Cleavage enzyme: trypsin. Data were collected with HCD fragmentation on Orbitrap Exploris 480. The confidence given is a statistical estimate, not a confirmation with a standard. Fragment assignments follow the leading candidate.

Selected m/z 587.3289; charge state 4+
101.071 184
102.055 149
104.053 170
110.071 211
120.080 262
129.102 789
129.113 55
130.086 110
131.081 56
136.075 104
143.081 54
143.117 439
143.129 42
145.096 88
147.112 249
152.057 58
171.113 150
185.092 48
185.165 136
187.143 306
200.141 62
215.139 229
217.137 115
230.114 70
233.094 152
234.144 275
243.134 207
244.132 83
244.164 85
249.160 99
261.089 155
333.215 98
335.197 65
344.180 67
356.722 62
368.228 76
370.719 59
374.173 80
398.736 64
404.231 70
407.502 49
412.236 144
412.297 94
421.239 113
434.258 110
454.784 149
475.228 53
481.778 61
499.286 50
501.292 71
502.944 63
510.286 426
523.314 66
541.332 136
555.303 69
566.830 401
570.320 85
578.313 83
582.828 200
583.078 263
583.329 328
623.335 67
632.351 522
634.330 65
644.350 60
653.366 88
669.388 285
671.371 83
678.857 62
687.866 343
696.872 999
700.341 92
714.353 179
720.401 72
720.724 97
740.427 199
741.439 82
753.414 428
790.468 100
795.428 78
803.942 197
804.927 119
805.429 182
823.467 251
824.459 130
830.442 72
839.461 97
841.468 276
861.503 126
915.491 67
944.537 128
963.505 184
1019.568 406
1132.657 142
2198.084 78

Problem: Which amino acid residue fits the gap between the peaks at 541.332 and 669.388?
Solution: gap=128.056; residue=glutamine (Q); residue mass=128.059

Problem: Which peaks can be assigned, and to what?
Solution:
147.112: y1+
234.144: y2+
333.215: y3+
434.258: y4+
790.468: y7+
861.503: y8+
481.778: y9++
1019.568: y10+
510.286: y10++
1132.657: y11+
566.830: y11++
632.351: y12++
696.872: y13++
753.414: y14++
803.942: y15++
839.461: y16++
171.113: b2+
412.297: b4+
541.332: b5+
669.388: b6+
335.197: b6++
740.427: b7+
370.719: b7++
841.468: b8+
421.239: b8++
129.102: y1-H2O+
130.086: y1-NH3+
944.537: y9-H2O+
501.292: y10-H2O++
623.335: y12-H2O++
687.866: y13-H2O++
795.428: y15-NH3++
830.442: y16-H2O++
523.314: b5-H2O+
823.467: b8-H2O+
824.459: b8-NH3+
412.236: b8-H2O++
143.117: a2+
582.828: p-H2O++++
583.078: p-NH3++++
187.143: int. TI-CO
215.139: int. TI
230.114: int. GTA
233.094: int. EM-CO
243.134: int. LE
261.089: int. EM
344.180: int. TIE
374.173: int. IEM
499.286: int. KLEQ
101.071: Imm-Q
102.055: Imm-E
104.053: Imm-M
583.329: p-NH3++++ isotope

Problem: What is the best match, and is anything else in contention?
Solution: GLKLEQATIEMLGTADKITVSK - 99%

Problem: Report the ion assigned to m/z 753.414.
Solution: m/z 753.414 is y14++: the last 14 residues (IEMLGTADKITVSK), charge 2+.

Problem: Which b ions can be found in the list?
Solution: b2, b4, b5, b6, b7 and b8.

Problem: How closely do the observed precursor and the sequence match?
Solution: The calculated m/z is 587.3292, so the error is -0.5 ppm.